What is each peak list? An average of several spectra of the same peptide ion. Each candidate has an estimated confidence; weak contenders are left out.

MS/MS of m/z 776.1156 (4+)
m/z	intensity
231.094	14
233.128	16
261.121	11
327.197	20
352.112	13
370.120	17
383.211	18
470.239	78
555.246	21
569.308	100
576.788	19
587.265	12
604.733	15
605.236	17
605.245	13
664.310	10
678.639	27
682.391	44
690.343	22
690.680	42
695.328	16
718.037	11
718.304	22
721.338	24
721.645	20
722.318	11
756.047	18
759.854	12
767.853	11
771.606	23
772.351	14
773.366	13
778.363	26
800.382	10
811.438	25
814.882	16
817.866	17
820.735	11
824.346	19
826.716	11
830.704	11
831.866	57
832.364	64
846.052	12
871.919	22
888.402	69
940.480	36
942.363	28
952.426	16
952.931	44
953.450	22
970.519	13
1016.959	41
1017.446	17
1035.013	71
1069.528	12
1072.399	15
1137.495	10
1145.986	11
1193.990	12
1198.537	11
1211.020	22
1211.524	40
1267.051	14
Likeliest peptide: RVEPDDDDEHLNNLLQEEEELVSAHR - 99%
Modifications: none
Chemical formula: C128H201N39O51
Calculated monoisotopic mass: 3100.4334 Da
Order not shown by the fragments: R1-D8, E9-H10, L11-N12, N13-L14, A24-R26
What each peak is: 233.13 is b4-NH3^2; 383.21 is y3; 470.24 is y4; 569.31 is y5; 604.73 is b10^2; 605.24 is b10^2 13C; 682.39 is y6; 718.30 is b12^2; 721.34 is b18^3; 771.61 is precursor-H2O^4; 811.44 is y7; 831.87 is b14^2; 832.36 is b14^2 13C; 888.40 is b15^2; 940.48 is y8; 942.36 is b8; 952.43 is b16^2; 1016.96 is b17^2; 1017.45 is b17^2 13C; 1069.53 is y9; 1137.50 is b19-NH3^2; 1145.99 is b19^2; 1198.54 is y10; 1267.05 is b21^2

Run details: The sample originates from Zea mays. How were the ions fragmented? By CID.